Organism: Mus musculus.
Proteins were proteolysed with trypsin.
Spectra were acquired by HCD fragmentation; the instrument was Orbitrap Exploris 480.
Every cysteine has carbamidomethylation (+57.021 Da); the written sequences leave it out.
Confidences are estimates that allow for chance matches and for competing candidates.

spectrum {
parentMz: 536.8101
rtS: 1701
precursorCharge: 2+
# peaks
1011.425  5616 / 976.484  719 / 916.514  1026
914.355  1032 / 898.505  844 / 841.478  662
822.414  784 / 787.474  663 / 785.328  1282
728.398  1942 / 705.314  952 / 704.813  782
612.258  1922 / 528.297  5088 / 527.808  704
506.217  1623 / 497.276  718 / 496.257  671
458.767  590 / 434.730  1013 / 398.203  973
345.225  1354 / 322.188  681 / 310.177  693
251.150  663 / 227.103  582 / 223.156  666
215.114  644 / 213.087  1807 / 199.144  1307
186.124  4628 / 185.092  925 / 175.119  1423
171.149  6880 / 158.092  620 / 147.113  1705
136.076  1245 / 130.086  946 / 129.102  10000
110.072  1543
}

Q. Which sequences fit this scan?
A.
1. REILSELGR (high, 99%)

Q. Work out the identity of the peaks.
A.
  528.297 parent-NH3++
  728.398 b6
  175.119 y1
  345.225 y3
  916.514 y8
  898.505 b8
  527.808 parent-H2O++
  787.474 y7
  841.478 b7
  215.114 y2-NH3
  158.092 y1-NH3
  458.767 y8++